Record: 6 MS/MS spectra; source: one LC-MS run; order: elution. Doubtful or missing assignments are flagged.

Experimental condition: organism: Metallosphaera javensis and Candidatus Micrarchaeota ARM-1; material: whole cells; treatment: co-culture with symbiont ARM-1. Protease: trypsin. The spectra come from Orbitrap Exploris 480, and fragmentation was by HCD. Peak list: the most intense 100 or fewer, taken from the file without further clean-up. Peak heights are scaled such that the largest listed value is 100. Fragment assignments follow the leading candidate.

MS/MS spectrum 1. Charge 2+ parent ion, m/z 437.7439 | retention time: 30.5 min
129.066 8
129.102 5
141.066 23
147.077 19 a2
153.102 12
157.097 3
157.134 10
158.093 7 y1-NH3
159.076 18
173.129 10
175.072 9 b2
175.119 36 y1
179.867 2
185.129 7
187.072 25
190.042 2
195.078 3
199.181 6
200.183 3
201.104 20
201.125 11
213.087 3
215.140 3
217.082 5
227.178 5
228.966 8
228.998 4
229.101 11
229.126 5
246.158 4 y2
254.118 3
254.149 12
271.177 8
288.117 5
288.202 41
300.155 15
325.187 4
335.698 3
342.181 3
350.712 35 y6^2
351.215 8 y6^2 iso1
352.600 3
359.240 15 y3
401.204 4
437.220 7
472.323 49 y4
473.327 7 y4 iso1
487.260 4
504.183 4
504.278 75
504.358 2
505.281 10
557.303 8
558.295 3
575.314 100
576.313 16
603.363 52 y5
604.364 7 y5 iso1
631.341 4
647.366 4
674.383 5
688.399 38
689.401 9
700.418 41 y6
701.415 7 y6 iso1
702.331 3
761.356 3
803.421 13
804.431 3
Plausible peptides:
1) SSPMLIAR 0.95
Modifications: none
Elemental formula: C37H67N11O11S
Precursor neutral mass: 873.473 Da

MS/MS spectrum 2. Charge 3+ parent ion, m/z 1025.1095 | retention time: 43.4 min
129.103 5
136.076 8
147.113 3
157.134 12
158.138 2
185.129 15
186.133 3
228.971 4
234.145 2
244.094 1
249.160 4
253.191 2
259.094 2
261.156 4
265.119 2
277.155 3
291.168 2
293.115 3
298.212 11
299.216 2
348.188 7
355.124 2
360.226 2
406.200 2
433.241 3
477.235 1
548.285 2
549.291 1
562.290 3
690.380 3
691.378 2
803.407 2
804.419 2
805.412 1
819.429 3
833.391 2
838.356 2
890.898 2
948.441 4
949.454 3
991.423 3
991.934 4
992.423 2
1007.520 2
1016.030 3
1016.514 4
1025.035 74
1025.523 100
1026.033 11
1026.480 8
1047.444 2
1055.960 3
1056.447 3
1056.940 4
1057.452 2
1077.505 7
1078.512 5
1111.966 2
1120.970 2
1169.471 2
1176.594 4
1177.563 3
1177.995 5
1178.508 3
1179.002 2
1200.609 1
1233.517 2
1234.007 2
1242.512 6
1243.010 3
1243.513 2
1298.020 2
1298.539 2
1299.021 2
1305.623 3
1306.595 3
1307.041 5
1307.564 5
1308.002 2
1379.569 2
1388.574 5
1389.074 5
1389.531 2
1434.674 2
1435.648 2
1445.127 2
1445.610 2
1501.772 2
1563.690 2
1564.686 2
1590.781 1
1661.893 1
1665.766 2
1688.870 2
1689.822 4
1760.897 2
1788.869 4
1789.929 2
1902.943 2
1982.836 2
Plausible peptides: no reliable match
Precursor neutral mass: 3072.307 Da

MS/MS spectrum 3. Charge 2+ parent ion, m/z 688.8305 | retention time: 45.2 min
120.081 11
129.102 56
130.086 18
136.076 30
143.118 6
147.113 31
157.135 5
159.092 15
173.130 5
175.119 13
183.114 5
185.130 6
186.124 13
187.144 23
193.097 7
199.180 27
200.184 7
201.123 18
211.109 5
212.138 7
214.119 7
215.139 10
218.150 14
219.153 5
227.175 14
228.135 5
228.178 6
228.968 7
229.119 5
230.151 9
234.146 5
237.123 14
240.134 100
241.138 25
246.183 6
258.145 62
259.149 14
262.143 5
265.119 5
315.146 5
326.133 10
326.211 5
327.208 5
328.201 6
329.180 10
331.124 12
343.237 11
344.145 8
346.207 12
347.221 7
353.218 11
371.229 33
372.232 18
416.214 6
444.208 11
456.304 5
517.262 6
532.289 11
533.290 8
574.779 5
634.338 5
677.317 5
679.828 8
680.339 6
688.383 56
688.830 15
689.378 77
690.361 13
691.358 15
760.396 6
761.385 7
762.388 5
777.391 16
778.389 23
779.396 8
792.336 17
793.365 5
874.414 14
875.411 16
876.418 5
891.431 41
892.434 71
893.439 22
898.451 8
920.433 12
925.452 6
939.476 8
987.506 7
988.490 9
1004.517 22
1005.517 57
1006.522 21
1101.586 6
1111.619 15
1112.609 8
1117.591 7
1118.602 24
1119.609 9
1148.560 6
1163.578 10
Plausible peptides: no reliable match
Precursor neutral mass: 1375.646 Da

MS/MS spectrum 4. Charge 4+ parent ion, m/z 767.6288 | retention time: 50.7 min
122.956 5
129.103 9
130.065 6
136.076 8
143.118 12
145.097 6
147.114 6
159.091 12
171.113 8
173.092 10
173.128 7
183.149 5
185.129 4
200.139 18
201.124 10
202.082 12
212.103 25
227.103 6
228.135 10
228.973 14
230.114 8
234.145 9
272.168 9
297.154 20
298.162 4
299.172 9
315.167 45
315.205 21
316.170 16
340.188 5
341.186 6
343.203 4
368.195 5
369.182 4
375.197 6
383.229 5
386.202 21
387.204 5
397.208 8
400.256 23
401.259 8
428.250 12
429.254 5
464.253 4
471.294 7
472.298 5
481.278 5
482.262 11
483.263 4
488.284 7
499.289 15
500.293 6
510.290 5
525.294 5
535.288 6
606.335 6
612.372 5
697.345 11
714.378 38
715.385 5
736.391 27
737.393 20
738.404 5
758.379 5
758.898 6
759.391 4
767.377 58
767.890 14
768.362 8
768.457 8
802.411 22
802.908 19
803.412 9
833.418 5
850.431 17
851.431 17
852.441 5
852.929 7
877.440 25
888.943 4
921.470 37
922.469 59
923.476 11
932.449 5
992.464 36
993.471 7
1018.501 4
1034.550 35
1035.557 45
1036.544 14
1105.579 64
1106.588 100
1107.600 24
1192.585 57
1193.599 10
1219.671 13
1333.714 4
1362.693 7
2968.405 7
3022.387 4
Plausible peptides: no reliable match
Precursor neutral mass: 3066.486 Da

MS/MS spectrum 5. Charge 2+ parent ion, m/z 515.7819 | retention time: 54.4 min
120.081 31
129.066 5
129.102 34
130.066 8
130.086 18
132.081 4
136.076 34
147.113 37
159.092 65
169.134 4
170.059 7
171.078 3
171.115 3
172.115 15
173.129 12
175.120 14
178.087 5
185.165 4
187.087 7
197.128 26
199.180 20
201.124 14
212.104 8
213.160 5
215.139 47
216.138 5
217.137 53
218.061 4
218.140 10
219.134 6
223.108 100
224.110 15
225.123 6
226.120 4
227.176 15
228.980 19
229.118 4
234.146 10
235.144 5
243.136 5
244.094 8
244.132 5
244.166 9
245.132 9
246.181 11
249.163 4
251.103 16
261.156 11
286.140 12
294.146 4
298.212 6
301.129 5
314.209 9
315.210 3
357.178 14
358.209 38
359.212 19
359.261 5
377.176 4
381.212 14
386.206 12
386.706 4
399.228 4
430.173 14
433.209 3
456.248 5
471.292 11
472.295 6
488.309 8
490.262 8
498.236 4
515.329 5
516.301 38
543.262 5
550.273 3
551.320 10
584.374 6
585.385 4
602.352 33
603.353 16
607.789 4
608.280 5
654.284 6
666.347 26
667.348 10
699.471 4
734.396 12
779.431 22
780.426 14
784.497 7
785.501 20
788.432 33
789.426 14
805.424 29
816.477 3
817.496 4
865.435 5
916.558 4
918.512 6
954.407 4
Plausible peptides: no peptide assigned
Precursor neutral mass: 1029.549 Da

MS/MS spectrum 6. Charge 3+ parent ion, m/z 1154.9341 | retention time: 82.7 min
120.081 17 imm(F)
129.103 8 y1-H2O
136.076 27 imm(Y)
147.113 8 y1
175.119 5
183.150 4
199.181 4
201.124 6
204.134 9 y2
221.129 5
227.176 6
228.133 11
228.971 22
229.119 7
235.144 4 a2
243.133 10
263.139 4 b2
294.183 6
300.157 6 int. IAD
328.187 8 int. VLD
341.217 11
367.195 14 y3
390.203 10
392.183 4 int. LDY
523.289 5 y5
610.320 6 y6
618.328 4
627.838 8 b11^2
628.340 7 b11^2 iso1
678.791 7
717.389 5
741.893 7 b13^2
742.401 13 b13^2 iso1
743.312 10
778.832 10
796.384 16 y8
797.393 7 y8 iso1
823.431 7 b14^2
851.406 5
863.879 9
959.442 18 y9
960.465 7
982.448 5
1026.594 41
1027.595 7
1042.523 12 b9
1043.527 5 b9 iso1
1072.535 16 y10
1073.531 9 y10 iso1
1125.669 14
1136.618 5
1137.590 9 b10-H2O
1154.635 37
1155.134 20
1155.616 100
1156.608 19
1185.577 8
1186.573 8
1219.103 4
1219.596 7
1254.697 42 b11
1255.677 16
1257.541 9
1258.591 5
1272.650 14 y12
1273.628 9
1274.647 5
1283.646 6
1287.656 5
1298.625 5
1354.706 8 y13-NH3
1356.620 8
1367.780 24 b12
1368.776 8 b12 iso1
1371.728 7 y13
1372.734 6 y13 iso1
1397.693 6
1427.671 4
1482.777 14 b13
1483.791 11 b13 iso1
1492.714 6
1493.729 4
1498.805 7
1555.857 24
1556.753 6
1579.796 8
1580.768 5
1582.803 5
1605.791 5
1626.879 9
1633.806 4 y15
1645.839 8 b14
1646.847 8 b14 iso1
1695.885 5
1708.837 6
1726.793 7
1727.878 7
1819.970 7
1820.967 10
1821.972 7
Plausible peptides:
1) YVVTVDHDLIVLDYIADFVSIIYGESGVYGK 0.99
Modifications: none
Elemental formula: C163H244N34O49
Precursor neutral mass: 3461.780 Da